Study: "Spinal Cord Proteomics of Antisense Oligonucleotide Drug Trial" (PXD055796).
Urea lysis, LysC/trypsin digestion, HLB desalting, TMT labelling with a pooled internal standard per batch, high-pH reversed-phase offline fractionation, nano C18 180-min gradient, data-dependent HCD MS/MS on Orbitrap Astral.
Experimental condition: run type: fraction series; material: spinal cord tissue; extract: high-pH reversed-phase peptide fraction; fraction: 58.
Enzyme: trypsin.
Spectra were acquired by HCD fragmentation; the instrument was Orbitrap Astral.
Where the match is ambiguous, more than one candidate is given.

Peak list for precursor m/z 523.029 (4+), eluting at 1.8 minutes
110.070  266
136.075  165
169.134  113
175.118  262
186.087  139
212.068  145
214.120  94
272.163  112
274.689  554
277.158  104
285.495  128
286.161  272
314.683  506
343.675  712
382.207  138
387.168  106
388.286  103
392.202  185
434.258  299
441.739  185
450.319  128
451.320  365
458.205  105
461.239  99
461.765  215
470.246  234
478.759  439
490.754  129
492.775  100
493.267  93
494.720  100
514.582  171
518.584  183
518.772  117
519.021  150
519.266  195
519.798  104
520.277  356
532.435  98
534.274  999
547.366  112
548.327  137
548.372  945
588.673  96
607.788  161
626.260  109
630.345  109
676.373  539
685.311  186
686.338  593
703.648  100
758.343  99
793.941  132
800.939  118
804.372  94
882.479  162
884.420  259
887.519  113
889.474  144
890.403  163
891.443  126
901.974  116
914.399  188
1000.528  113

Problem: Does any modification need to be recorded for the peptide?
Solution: Yes. Modification(s): a TMTpro tag on the N-terminus, oxidation on M8 and a TMTpro tag on K13.

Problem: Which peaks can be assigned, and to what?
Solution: y1 +K(tmtpro) 451.320; y2 +P 548.372; y2^2 274.689; b1 +(tmtpro)-E 434.258; b2^2 +H 286.161; b3 +D 686.338; b3^2 343.675; b4^2 +P 392.202; b5^2 +V 441.739; b6^2 +G 470.246; b7^2 +Q 534.274; b8^2 +M(ox) 607.788; b2-H2O^2 277.158; b6-H2O^2 461.239; precursor-NH3^4 518.772; internal GQ 186.087; internal VN 214.120; internal PVGQ 382.207; Imm-H 110.070; precursor-NH3^4 isotope 519.021

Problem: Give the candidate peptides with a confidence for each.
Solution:
  (tmtpro)-EHDPVGQM(ox)VNNPK(tmtpro) (high)

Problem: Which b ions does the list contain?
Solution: b1, b2, b3, b4, b5, b6, b7 and b8.

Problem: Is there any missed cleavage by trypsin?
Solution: Zero.

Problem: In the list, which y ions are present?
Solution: y1 and y2.

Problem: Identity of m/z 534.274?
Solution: m/z 534.274 is labelled b7^2, which refers to the first 7 residues (EHDPVGQ), charge 2+.